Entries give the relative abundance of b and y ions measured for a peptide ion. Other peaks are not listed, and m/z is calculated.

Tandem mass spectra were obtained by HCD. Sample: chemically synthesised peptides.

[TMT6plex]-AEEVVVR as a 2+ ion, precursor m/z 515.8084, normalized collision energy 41
175.119	100	y(1)
274.187	8	y(2)
301.207	11	b(1)
373.256	6	y(3)
430.250	17	b(2)
472.324	20	y(4)
559.292	86	b(3)
601.367	14	y(5)
658.361	95	b(4)
730.409	13	y(6)
757.429	42	b(5)

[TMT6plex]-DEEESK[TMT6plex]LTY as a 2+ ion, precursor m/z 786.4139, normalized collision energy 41
182.081	3	y(1)
283.129	3	y(2)
345.197	88	b(1)
474.240	62	b(2)
588.811	51	b(6)²⁺
603.282	83	b(3)
645.353	19	b(7)²⁺
695.877	9	b(8)²⁺
732.325	100	b(4)
753.471	19	y(4)
819.357	65	b(5)
840.503	27	y(5)
969.545	10	y(6)
1098.588	7	y(7)
1227.631	9	y(8)

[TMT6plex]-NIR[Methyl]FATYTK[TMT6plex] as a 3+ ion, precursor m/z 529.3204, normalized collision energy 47
314.211	11	b(3)²⁺
344.213	100	b(1)
376.276	51	y(1)
387.745	2	b(4)²⁺
423.263	6	b(5)²⁺
457.297	46	b(2)
473.787	7	b(6)²⁺
477.323	60	y(2)
555.319	3	b(7)²⁺
621.874	2	y(8)²⁺
627.414	2	b(3)
640.387	24	y(3)
741.434	12	y(4)
774.482	1	b(4)
812.472	11	y(5)
946.567	2	b(6)
959.540	6	y(6)
1109.630	1	b(7)
1210.678	2	b(8)

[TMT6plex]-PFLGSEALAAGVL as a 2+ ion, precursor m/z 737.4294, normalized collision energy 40
132.102	5	y(1)
231.170	7	y(2)
474.291	13	b(2)
587.375	16	b(3)
644.397	21	b(4)
731.429	14	b(5)
860.472	66	b(6)
931.509	100	b(7)
1044.593	15	b(8)
1115.630	8	b(9)
1186.667	4	b(10)
1243.688	3	b(11)

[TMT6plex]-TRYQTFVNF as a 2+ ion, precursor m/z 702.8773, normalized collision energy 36
166.086	22	y(1)
280.129	22	y(2)
331.218	4	b(1)
389.724	10	b(4)²⁺
440.248	41	b(5)²⁺
487.319	10	b(2)
513.782	100	b(6)²⁺
563.316	54	b(7)²⁺
620.338	64	b(8)²⁺
650.382	11	b(3)
778.441	11	b(4)
879.489	23	b(5)
1026.557	48	b(6)
1125.625	21	b(7)
1239.668	7	b(8)

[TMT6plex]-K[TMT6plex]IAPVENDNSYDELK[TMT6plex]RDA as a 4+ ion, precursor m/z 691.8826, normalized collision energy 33
294.218	17	b(1)²⁺
350.760	29	b(2)²⁺
361.183	2	y(3)
386.278	100	b(3)²⁺
416.266	8	y(5)²⁺
434.805	5	b(4)²⁺
480.787	39	y(6)²⁺
484.339	14	b(5)²⁺
538.301	2	y(7)²⁺
548.860	12	b(6)²⁺
587.428	3	b(1)
605.882	4	b(7)²⁺
619.833	1	y(8)²⁺
663.395	21	b(8)²⁺
665.327	4	y(15)³⁺
700.512	2	b(2)
720.370	16	y(10)²⁺
763.933	3	b(10)²⁺
771.549	5	b(3)
777.883	2	y(11)²⁺
834.905	4	y(12)²⁺
899.426	5	y(13)²⁺
902.978	6	b(12)²⁺
948.960	2	y(14)²⁺
960.568	1	y(6)
997.487	18	y(15)²⁺
1033.005	3	y(16)²⁺
1089.547	2	y(17)²⁺

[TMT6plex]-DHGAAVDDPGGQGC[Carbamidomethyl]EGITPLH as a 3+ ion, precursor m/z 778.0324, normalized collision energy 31
156.077	100	y(1)
241.632	3	b(2)²⁺
269.161	12	y(2)
270.142	22	b(3)²⁺
305.661	59	b(4)²⁺
341.180	94	b(5)²⁺
345.197	17	b(1)
366.214	87	y(3)
390.714	14	b(6)²⁺
448.227	32	b(7)²⁺
467.261	40	y(4)
482.256	19	b(2)
505.741	81	b(8)²⁺
539.278	12	b(3)
554.267	11	b(9)²⁺
582.778	8	b(10)²⁺
610.315	28	b(4)
611.289	13	b(11)²⁺
637.367	17	y(6)
661.812	59	y(13)²⁺
675.318	14	b(12)²⁺
681.352	37	b(5)
703.829	9	b(13)²⁺
719.325	4	y(14)²⁺
766.409	11	y(7)
780.420	22	b(6)
783.844	3	b(14)²⁺
848.365	7	b(15)²⁺
876.876	8	b(16)²⁺
895.447	32	b(7)
926.440	6	y(8)
933.418	4	b(17)²⁺
983.461	31	y(9)
1010.474	94	b(8)
1164.548	6	b(10)
1168.542	9	y(11)
1221.570	6	b(11)
1225.563	13	y(12)
1322.616	18	y(13)
1349.628	2	b(12)
1437.643	2	y(14)

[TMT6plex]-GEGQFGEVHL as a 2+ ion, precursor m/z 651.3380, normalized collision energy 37
269.161	83	y(2)
287.192	3	b(1)
368.229	9	y(3)
416.234	8	b(2)
473.256	5	b(3)
497.272	1	y(4)
554.293	2	y(5)
585.791	7	b(9)²⁺
601.314	35	b(4)
748.383	16	b(5)
805.404	24	b(6)
934.447	100	b(7)
1033.515	36	b(8)

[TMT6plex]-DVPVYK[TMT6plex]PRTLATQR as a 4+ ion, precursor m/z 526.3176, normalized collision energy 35
175.119	73	y(1)
303.178	5	y(2)
345.197	46	b(1)
404.225	7	y(3)
433.940	3	y(9)³⁺
444.266	100	b(2)
471.778	28	y(8)²⁺
471.959	23	b(8)³⁺
475.262	19	y(4)
505.641	9	b(9)³⁺
541.318	5	b(3)
543.336	11	b(10)³⁺
553.668	65	y(12)³⁺
567.015	29	b(11)³⁺
580.858	71	b(6)²⁺
586.691	93	y(13)³⁺
588.346	14	y(5)
600.698	28	b(12)³⁺
629.384	7	b(7)²⁺
640.387	33	b(4)
643.384	43	b(13)³⁺
689.394	19	y(6)
731.938	10	y(10)²⁺
781.472	4	y(11)²⁺
803.450	4	b(5)
829.999	20	y(12)²⁺
850.019	2	b(11)²⁺
900.543	3	b(12)²⁺

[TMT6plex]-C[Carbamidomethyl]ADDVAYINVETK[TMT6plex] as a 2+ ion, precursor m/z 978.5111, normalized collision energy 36
376.276	33	y(1)
390.201	25	b(1)
461.238	11	b(2)
477.323	41	y(2)
576.265	38	b(3)
606.366	29	y(3)
691.292	100	b(4)
705.434	13	y(4)
790.360	35	b(5)
819.477	44	y(5)
861.397	56	b(6)
932.561	26	y(6)
1024.461	45	b(7)
1095.625	22	y(7)
1137.545	23	b(8)
1166.662	27	y(8)
1251.588	19	b(9)
1265.730	18	y(9)
1350.656	13	b(10)
1380.757	7	y(10)
1479.699	6	b(11)

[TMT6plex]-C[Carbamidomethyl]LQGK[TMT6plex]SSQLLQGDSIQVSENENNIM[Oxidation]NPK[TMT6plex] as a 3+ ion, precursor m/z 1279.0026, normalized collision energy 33
376.276	14	y(1)
390.201	8	b(1)
473.328	100	y(2)
503.285	6	b(2)
523.315	6	b(5)²⁺
566.831	4	b(6)²⁺
587.371	28	y(3)
610.347	5	b(7)²⁺
631.344	9	b(3)
674.376	17	b(8)²⁺
688.365	3	b(4)
730.918	32	b(9)²⁺
734.407	22	y(4)
767.872	1	y(11)²⁺
787.460	36	b(10)²⁺
847.491	7	y(5)
851.490	41	b(11)²⁺
880.000	9	b(12)²⁺
937.514	68	b(13)²⁺
961.534	7	y(6)
981.030	29	b(14)²⁺
1037.572	25	b(15)²⁺
1045.623	5	b(5)
1075.577	13	y(7)
1101.601	47	b(16)²⁺
1132.655	3	b(6)
1151.135	28	b(17)²⁺
1194.651	6	b(18)²⁺
1204.619	5	y(8)
1219.687	2	b(7)
1259.173	5	b(19)²⁺
1316.194	5	b(20)²⁺
1318.662	5	y(9)
1347.745	4	b(8)
1380.716	4	b(21)²⁺
1437.737	2	b(22)²⁺
1447.705	3	y(10)
1460.830	4	b(9)
1494.758	3	b(23)²⁺
1534.737	8	y(11)
1551.301	2	b(24)²⁺
1573.914	4	b(10)
1624.818	1	b(25)²⁺
1633.805	3	y(12)
1681.840	1	b(26)²⁺
1701.972	3	b(11)
1761.864	1	y(13)

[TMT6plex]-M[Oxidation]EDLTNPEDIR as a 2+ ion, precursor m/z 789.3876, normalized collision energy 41
175.119	31	y(1)
288.203	100	y(2)
377.206	2	b(1)
403.230	6	y(3)
621.275	3	b(3)
629.325	6	y(5)
743.368	5	y(6)
844.416	2	y(7)
949.450	1	b(6)
957.500	9	y(8)
1072.527	2	y(9)
1201.570	2	y(10)